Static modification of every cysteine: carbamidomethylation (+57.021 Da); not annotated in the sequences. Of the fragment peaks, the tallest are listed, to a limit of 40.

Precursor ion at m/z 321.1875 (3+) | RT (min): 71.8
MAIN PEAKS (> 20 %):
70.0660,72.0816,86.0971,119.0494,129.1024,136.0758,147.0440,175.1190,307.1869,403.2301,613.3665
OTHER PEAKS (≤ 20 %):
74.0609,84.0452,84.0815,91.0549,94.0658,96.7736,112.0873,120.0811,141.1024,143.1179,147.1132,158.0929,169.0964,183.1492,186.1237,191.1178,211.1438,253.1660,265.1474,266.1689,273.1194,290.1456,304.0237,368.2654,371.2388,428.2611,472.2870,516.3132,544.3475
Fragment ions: y(1) +R 175.1190, y(2) +D 290.1456, y(3) +L 403.2301, y(4) +I 516.3132, y(5) +P 613.3665, y(5)(2+) 307.1869, y(1)-NH3 158.0929, y(2)-NH3 273.1194, int(PI-CO) 183.1492, int(GK) 186.1237, int(PI) 211.1438, imm(P) 70.0660, imm(K-NH3) 84.0815, imm(L/I) 86.0971, imm(R-NH3) 112.0873, imm(Y) 136.0758
Peptide call: YGKPILDR (uncertain, 50%); else YGKPIIDR (uncertain, 50%)
The sequence fits with Ile and with Leu.
Precursor neutral mass: 960.541 Da

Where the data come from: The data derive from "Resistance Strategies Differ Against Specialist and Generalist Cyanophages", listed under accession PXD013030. Sample details: organism: Synechococcus; treatment: cyanophage infection. The digest was prepared with trypsin. Spectra were acquired by HCD fragmentation; the instrument was Q Exactive.